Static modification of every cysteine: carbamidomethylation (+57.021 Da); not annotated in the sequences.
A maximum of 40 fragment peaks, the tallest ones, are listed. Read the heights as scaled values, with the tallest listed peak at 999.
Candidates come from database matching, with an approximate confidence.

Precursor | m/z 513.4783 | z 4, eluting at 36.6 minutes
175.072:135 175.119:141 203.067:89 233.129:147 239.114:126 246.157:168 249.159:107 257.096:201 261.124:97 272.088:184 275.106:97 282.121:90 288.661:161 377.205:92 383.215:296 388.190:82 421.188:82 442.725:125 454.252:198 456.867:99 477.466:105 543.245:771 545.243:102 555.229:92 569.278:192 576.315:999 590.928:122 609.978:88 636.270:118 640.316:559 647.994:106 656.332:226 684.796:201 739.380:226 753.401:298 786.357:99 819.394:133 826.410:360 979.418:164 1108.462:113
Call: (carb)-THSGEKPYECYICHAR (high, 99%)
Molecular formula: C86H127N27O28S2
Calculated mass: 2049.8785 Da
Precursor error: +2.7 ppm
Intensity explained: 34%
Backbone bonds with an ion: 12 of 15
Source protein: Transcriptional repressor CTCF (CTCF, P49711)
Position in protein: 400-415
Residues whose order the peaks leave open: S3-K6
What each peak is:
mz,ion
175.119,y_1+
246.157,y_2+
282.121,b_2+
383.215,y_3+
456.867,y_10+++
477.466,y_15++++
543.245,y_4+
636.270,y_9++
656.332,y_5+
684.796,y_10++
819.394,y_6+
979.418,y_7+
1108.462,y_8+

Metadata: The specimen is from Homo sapiens. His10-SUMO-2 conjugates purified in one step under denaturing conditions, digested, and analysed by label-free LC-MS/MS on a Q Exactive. Recorded for this sample: strain: U2OS; treatment: hydroxyurea; time: 24 h; extract: His10-SUMO-2 conjugate purification (denaturing). Digestion enzyme: trypsin. Fragmentation: HCD.